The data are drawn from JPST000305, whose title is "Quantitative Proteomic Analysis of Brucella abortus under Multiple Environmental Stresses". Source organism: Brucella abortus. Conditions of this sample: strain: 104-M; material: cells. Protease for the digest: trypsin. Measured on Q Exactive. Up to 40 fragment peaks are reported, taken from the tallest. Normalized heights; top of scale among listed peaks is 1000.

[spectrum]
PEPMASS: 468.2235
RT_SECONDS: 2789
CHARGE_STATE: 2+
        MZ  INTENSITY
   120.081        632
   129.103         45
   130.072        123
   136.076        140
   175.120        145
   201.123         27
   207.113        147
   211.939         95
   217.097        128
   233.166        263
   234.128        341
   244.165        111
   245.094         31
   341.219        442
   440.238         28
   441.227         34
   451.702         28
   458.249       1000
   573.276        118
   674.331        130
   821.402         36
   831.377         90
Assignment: NFTDPWR
Confidence: 0.99
Error: +2.9 ppm
Bond coverage: 5 of 6
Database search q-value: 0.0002
Organism: Brucella abortus
Fragment matches:
  175.120 y1
  458.249 y3
  573.276 y4
  674.331 y5
  821.402 y6
  440.238 y3-H2O
  441.227 y3-NH3
  245.094 b2-NH3
  234.128 a2
  120.081 immonium F